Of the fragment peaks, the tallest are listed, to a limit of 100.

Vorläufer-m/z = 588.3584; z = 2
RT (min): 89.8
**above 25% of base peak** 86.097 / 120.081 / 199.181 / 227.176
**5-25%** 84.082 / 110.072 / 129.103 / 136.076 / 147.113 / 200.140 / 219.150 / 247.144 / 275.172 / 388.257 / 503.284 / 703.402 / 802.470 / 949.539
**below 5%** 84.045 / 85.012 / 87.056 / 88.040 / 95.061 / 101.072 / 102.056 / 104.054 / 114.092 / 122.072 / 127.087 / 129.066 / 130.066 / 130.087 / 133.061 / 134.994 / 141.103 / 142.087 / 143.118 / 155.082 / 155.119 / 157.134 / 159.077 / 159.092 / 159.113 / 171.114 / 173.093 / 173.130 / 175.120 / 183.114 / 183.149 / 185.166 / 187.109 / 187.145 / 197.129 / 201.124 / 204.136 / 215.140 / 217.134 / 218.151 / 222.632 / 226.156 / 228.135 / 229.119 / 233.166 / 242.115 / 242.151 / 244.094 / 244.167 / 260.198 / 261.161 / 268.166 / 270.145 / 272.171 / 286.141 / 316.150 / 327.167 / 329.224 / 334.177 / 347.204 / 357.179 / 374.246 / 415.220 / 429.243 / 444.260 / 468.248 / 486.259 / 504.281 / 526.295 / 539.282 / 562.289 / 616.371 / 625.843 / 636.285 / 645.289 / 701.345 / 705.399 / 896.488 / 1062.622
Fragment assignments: {"147.113": "y1 +K", "218.151": "y2 +A", "275.172": "y3 +G", "388.257": "y4 +L", "503.284": "y5 +D", "616.371": "y6 +L", "703.402": "y7 +S", "802.470": "y8 +V", "949.539": "y9 +F", "1062.622": "y10 +L", "227.176": "b2 +IL", "374.246": "b3 +F", "129.103": "y1-H2O", "130.087": "y1-NH3", "200.140": "y2-H2O", "201.124": "y2-NH3", "486.259": "y5-NH3", "199.181": "a2", "101.072": "GA-CO internal", "129.066": "GA internal", "143.118": "LG-CO internal", "159.113": "VS-CO internal", "171.114": "LG internal", "187.109": "VS internal", "219.150": "FV-CO internal", "229.119": "LD internal", "233.166": "LF-CO internal", "242.151": "LGA internal", "247.144": "FV internal", "261.161": "LF internal", "286.141": "DLG internal", "316.150": "SLD internal", "334.177": "FVS internal", "357.179": "DLGA internal", "415.220": "VSLD internal", "84.082": "Imm-K-NH3", "86.097": "Imm-L/I", "88.040": "Imm-D", "120.081": "Imm-F"}
Proposed peptide: ILFVSLDLGAK [firm]
Formula: C56H94N12O15; Calculated monoisotopic mass: 1174.6962 Da; Precursor mass error: +5.2 ppm; Share of listed intensity explained: 76%; Bond coverage: 10 of 10; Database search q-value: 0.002; Precursor neutral mass: 1174.702 Da; Order not shown by the fragments: none

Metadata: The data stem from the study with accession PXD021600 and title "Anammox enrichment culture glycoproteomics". The study covers Candidatus Kuenenia stuttgartensis and Candidatus Brocadia sapporoensis. Sample details: material: enrichment culture biomass. Proteins were cut into peptides with trypsin. Run on Q Exactive, fragmented with HCD.